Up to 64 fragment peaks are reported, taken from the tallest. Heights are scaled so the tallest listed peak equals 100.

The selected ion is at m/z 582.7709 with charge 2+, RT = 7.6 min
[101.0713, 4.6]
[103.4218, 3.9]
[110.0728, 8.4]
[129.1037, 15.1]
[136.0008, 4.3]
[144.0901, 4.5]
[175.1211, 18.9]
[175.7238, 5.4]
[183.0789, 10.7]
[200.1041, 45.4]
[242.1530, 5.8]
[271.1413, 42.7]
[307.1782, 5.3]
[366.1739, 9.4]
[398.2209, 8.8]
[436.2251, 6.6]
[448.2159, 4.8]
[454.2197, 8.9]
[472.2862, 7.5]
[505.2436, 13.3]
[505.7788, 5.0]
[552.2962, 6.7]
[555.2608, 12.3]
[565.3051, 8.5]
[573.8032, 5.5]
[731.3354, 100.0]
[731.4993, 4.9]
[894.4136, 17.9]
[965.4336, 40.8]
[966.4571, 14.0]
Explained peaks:
- 101.0713: Imm-Q
- 175.1211: y1
- 183.0789: b2-NH3
- 200.1041: b2
- 271.1413: b3
- 366.1739: y7++
- 448.2159: y4
- 505.2436: y5
- 731.3354: y7
- 894.4136: y8
- 965.4336: y9
Top hit: AQAYPEGSADR [0.99]
Elemental formula: C48H73N15O19
Calculated monoisotopic mass: 1163.5207 Da
Bonds covered: 6 of 10
Source protein: GDP-mannose 4,6-dehydratase (gmd, A0A8S0WKS7)
Precursor neutral mass: 1163.527 Da
Order not shown by the fragments: A1-Q2, P5-E6, S8-D10

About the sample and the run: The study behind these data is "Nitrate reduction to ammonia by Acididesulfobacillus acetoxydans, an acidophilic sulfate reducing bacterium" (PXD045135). Sample: Acididesulfobacillus acetoxydans. Sample conditions: strain: DSM 29876; material: cells; medium: anoxic basal medium with glycerol and yeast extract; time: mid-exponential phase; treatment: sulfate as electron acceptor (20 mM sulfate). Peptides were generated by digestion with trypsin. Instrument: Orbitrap Exploris 480 (fragmentation by HCD).